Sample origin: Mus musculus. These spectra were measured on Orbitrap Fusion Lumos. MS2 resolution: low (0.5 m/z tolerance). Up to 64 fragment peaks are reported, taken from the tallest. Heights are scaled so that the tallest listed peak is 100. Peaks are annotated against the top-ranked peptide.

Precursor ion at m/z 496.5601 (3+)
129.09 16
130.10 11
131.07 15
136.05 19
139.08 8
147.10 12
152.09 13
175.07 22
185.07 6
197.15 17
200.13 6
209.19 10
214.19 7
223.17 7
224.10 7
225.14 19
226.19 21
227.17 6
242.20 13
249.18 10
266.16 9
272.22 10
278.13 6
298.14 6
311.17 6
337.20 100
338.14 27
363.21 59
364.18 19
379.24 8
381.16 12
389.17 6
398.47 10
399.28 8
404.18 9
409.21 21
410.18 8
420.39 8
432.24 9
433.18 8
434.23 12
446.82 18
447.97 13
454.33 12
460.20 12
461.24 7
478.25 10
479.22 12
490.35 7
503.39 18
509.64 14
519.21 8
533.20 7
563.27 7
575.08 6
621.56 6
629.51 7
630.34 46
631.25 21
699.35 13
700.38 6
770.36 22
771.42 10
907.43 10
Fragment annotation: y_1 +R 175.07, y_3 +ND 404.18, y_4 +E 533.20, y_5 +P 630.34, y_8^2 +HAS(+79.97) 503.39, b_2 +IQ 242.20, b_8^2 478.25, y_2-H2O 272.22, y_6-H3PO4 699.35, y_7-H3PO4 770.36, y_8-H3PO4 907.43, y_8-H3PO4^2 454.33, y_10-H3PO4^2 575.08, b_2-NH3 225.14, a_2 214.19, b_3-H2O or b_6-H2O^2 337.20, y_5+i 631.25, y_6-H3PO4+i 700.38, y_7-H3PO4+i 771.42
Likeliest peptide: IQIQHAS(+79.97)PENDR
How sure: 0.99
Modifications: phosphorylation on S7
Elemental formula: C58H95N20O24P
Calculated mass: 1486.6566 Da
Protein: Regulating synaptic membrane exocytosis protein 1 (Rims1, Q99NE5)
Residues whose order the peaks leave open: I1-Q2, I3-Q4, H5-S7, N10-D11